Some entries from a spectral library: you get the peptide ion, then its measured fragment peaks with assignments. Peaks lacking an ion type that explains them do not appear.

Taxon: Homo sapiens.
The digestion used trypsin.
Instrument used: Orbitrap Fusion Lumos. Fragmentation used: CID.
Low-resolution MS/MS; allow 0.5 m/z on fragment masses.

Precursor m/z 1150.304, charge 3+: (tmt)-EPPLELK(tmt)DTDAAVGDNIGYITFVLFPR
<peaks>
359.28 : 14% = b1
691.19 : 42% = b8^2+
778.40 : 5% = y6
795.44 : 7% = b5
799.12 : 100% = b10^2+
869.88 : 17% = b12^2+
879.42 : 9% = y7
919.77 : 26% = b13^2+
948.25 : 9% = b14^2+
992.58 : 7% = y8
1005.78 : 59% = b15^2+
1063.06 : 13% = b16^2+
1119.45 : 24% = b17^2+
1212.64 : 29% = y10
1213.63 : 21% = y10 13C
1229.42 : 20% = b19^2+
1286.10 : 15% = b20^2+
1325.62 : 9% = y11
1326.80 : 8% = y11 13C
1336.48 : 6% = b21^2+
1380.76 : 6% = b8
1381.86 : 6% = b8 13C
1439.81 : 30% = y12
1440.75 : 27% = y12 13C
1554.79 : 6% = y13
1555.81 : 5% = y13 13C
1589.78 : 14% = b25^2+
1611.82 : 20% = y14
1612.83 : 25% = y14 13C
1782.00 : 5% = y16
1852.92 : 20% = y17
</peaks>
ID confidence: 0.99

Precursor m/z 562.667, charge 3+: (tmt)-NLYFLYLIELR
<peaks>
175.14 : 5% = y1
288.22 : 19% = y2
322.22 : 6% = y5^2+
384.21 : 26% = b4^2+
403.77 : 16% = y6^2+
417.25 : 47% = y3
440.82 : 45% = b5^2+
457.28 : 7% = b2
460.40 : 10% = y7^2+
512.26 : 10% = y4-H2O
522.35 : 98% = b6^2+
530.27 : 100% = y4
531.31 : 8% = y4 13C
534.11 : 16% = y8^2+
578.87 : 64% = b7^2+
620.34 : 14% = b3
635.45 : 75% = b8^2+
643.34 : 44% = y5
644.43 : 8% = y5 13C
699.95 : 34% = b9^2+
756.51 : 25% = b10^2+
767.43 : 37% = b4
768.39 : 9% = b4 13C
806.38 : 42% = y6
807.37 : 7% = y6 13C
880.46 : 47% = b5
881.48 : 9% = b5 13C
919.51 : 6% = y7
1043.55 : 26% = b6
1044.54 : 5% = b6 13C
1156.67 : 7% = b7
</peaks>
ID confidence: 0.99